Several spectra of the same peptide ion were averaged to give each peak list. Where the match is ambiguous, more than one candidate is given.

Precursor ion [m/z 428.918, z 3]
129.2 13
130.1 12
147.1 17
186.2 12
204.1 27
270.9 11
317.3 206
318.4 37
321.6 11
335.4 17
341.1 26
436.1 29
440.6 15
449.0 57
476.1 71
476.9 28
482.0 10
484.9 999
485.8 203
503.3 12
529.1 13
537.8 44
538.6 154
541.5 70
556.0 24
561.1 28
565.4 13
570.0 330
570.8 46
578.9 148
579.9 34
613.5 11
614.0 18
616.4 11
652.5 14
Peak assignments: 204.1 is y2; 317.3 is y3; 484.9 is b8(2+); 541.5 is b9(2+); 570.0 is b10(2+); 556.0 is y10-18(2+)
First choice: RINRELADLGK [high]
Molecular formula: C54H97N19O17; Calculated mass: 1283.7310 Da; Matched intensity: 60%; Cleavages seen: 3 of 10; Source protein: Ubiquitin-conjugating enzyme E2 4 (ubc4, P46595); Residues: 5-15; Organism: Schizosaccharomyces pombe

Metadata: Organism(s): Schizosaccharomyces pombe. The fragmentation method was CID. Fragment m/z values are accurate only to about 0.5.